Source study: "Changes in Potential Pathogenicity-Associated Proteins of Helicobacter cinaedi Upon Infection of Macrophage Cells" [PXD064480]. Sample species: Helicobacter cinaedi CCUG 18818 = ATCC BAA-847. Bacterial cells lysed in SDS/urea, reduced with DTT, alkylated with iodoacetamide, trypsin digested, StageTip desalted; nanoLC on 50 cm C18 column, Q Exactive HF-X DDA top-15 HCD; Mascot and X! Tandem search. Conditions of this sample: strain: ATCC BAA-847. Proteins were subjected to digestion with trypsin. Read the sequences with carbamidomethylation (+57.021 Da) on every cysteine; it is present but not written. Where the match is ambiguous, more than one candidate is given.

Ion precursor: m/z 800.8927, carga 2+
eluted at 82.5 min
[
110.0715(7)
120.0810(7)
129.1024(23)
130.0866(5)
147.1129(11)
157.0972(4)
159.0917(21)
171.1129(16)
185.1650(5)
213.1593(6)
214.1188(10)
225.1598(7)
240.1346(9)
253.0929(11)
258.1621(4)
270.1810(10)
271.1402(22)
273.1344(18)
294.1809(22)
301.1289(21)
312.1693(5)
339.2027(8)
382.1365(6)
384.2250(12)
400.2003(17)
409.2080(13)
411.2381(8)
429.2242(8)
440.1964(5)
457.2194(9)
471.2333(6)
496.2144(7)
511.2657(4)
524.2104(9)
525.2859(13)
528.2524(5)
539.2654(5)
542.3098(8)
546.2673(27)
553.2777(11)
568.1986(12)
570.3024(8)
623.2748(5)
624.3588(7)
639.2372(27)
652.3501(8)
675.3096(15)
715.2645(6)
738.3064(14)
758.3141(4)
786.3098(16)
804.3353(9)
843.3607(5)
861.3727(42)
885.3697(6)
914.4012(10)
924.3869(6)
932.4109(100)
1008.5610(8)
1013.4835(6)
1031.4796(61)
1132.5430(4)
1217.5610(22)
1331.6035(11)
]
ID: IGVNWVAGEEHDFK [confident]
Formula: C73H105N19O22; Calculated monoisotopic mass: 1599.7682 Da; Explained intensity: 72%; Backbone bonds with an ion: 11 of 13
Ion assignments:
[
110.0715(7) (immonium H)
120.0810(7) (immonium F)
129.1024(23) (y1-H2O)
130.0866(5) (y1-NH3)
147.1129(11) (y1)
157.0972(4) (GV internal)
159.0917(21) (immonium W)
171.1129(16) (b2)
185.1650(5) (?)
213.1593(6) (?)
214.1188(10) (VN internal)
225.1598(7) (?)
240.1346(9) (?)
253.0929(11) (HD internal)
258.1621(4) (?)
270.1810(10) (b3)
271.1402(22) (GVN internal)
273.1344(18) (NW-CO internal)
294.1809(22) (y2)
301.1289(21) (NW internal)
312.1693(5) (?)
339.2027(8) (?)
382.1365(6) (EHD internal)
384.2250(12) (b4)
400.2003(17) (VNW internal)
409.2080(13) (y3)
411.2381(8) (?)
429.2242(8) (?)
440.1964(5) (?)
457.2194(9) (GVNW internal)
471.2333(6) (NWVA internal)
496.2144(7) (?)
511.2657(4) (?)
524.2104(9) (?)
525.2859(13) (?)
528.2524(5) (y4-H2O)
539.2654(5) (?)
542.3098(8) (a5)
546.2673(27) (y4)
553.2777(11) (b5-NH3)
568.1986(12) (?)
570.3024(8) (b5)
623.2748(5) (?)
624.3588(7) (?)
639.2372(27) (?)
652.3501(8) (b6-NH3)
675.3096(15) (y5)
715.2645(6) (?)
738.3064(14) (?)
758.3141(4) (?)
786.3098(16) (?)
804.3353(9) (?)
843.3607(5) (y7-H2O)
861.3727(42) (y7)
885.3697(6) (?)
914.4012(10) (y8-H2O)
924.3869(6) (?)
932.4109(100) (y8)
1008.5610(8) (?)
1013.4835(6) (?)
1031.4796(61) (y9)
1132.5430(4) (?)
1217.5610(22) (y10)
1331.6035(11) (y11)
]